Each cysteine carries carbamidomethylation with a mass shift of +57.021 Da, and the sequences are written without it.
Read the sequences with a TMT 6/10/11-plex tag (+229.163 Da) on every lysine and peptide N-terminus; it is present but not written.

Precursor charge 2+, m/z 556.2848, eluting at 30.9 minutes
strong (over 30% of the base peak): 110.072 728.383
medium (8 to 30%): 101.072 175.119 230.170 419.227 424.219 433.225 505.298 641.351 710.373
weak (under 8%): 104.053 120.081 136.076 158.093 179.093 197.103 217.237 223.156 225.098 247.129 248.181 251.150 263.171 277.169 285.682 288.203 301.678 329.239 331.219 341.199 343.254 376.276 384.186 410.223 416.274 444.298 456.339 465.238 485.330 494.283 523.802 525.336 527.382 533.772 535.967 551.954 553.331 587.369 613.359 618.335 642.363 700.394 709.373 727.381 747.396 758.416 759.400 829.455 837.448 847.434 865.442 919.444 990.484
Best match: TYFSHID
Assignment confidence: very likely, 90%
Also possible: none
Modifications: only the fixed ones; Chemical formula: C49[13C]4H75N10[15N]O15; Mass error: +0.2 ppm; Cleavages seen: 5 of 6; Measured neutral mass: 1110.555 Da
Peak assignments: 110.072 imm H; 120.081 imm F; 136.076 imm Y; 197.103 internal SH-CO; 223.156 internal HI-CO; 225.098 internal SH; 230.170 cleaved tag; 247.129 y2; 251.150 internal HI; 331.219 b1; 384.186 y3; 424.219 b5-H2O++; 433.225 b5++; 494.283 b2; 613.359 a3; 641.351 b3; 710.373 b4-H2O; 728.383 b4; 837.448 a5; 847.434 b5-H2O; 865.442 b5

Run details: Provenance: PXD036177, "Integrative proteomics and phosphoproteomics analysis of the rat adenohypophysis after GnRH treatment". Sample from Rattus norvegicus. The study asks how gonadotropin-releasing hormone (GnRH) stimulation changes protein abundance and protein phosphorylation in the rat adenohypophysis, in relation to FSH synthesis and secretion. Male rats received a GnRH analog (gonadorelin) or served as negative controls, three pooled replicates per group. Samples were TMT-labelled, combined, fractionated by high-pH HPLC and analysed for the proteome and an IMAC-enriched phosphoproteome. Recorded for this sample: material: adenohypophysis; multiplexed conditions: negative control and GnRH (gonadorelin) treated. The protease here was trypsin. Tandem mass spectra were obtained on Q Exactive HF by means of HCD fragmentation.